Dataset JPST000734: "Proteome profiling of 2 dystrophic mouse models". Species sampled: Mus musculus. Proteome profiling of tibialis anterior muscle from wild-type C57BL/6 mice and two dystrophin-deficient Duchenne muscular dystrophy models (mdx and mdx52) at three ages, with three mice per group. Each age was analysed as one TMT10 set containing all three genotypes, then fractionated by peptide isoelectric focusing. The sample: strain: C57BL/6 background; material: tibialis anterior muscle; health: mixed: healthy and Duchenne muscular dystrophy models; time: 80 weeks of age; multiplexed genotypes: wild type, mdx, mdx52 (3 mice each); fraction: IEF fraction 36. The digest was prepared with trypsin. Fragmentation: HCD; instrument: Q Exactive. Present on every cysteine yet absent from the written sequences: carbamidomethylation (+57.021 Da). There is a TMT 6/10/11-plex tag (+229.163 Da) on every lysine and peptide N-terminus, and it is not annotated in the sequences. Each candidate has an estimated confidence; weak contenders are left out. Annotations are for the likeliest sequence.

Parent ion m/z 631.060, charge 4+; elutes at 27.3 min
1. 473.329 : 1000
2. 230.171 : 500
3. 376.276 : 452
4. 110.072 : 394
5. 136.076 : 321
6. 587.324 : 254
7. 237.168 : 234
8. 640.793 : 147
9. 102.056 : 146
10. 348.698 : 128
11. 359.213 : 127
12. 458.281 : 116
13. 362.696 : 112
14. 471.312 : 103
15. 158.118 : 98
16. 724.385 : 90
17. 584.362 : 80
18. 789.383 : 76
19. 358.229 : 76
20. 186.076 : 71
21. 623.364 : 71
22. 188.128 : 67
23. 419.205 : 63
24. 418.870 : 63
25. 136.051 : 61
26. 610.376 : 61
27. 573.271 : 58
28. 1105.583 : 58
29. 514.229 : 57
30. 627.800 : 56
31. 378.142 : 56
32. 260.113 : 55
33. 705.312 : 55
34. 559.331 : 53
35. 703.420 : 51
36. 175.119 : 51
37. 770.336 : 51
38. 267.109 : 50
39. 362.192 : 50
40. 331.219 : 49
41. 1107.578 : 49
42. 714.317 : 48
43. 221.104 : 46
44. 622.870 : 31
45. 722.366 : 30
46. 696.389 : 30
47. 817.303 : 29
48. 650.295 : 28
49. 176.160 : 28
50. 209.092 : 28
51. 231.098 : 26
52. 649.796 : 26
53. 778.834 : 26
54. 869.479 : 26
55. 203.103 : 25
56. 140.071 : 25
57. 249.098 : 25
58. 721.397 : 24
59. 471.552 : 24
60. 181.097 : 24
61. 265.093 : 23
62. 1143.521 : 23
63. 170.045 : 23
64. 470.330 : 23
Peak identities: imm. E (102.056), imm. H (110.072), imm. Y (136.076), internal-TE-CO (203.103), intact tag (230.171), internal-TE (231.098), y2++ (237.168), internal-EH-H2O (249.098), internal-EH (267.109), a1 (331.219), b1 (359.213), b4++ (362.696), y1 (376.276), b2 (458.281), y2 (473.329), a3 (559.331), b7++ (573.271), y3-H2O (584.362), b3 (587.324), b8-H2O++ (640.793), b8++ (649.796), b8++ isotope (650.295), a4 (696.389), y4 (703.420), b9-H2O++ (705.312), b9++ (714.317), b4 (724.385), b10++ (778.834)
Candidates, best first: {"EVEHYEEH[+15.9949]EEYVTEPK": "85%"}
Chemical formula: C106[13C]8H167N23[15N]2O39 | Calculated mass: 2520.2062 Da | Intensity explained: 71% | Bonds covered: 11 of 15 | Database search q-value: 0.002 | Source protein: Titin (Ttn, A2ASS6) | Position in protein: 10649-10664 | Organism: Mus musculus | Precursor neutral mass: 2520.211 Da | Residues whose order the peaks leave open: Y5-E7, Y11-V12, T13-E14